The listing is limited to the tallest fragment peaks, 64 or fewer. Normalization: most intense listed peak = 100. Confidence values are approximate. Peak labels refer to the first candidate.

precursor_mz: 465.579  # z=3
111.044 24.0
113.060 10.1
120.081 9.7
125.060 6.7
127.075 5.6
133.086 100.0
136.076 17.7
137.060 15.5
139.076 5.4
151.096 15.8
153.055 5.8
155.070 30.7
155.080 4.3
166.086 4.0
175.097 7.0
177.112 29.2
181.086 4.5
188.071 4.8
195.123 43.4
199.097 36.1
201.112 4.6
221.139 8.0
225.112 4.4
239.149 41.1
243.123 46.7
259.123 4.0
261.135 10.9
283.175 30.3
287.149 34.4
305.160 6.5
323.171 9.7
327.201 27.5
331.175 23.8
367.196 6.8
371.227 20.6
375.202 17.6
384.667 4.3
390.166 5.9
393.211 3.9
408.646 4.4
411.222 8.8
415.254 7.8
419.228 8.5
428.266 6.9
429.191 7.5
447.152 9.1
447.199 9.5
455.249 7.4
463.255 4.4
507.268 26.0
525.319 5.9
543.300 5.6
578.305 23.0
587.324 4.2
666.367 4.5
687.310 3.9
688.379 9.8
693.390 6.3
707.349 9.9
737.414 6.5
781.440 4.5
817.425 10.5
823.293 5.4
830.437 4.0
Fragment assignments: 166.086 [y1] | 507.268 [y4] | 578.305 [y5] | 707.349 [y6] | 428.266 [b3] | 525.319 [b4] | 688.379 [b5] | 817.425 [b6] | 305.160 [y2-NH3] | 120.081 [imm F] | 136.076 [imm Y]
Proposed peptide: KWLPYEAGQRF (probable, 90%)
Elemental formula: C67H95N17O16
Share of listed intensity explained: 14%
Cleavages seen: 6 of 10
From protein: Desmoplakin (DSP, P15924)
Residues: 2716-2726
Organism: Homo sapiens
Neutral mass: 1393.715 Da
Residues the ladder does not order: K1-L3, G8-R10

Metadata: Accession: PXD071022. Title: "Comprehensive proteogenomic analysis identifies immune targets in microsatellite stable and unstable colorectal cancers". This one is from Homo sapiens. Conditions of this sample: material: primary tumor tissue (sigmoid colon); clinical group: colon adenocarcinoma; extract: HLA class I peptides (W6/32 immunoprecipitation). No enzymatic digestion preceded the measurement of these peptides. Measured on Orbitrap Ascend.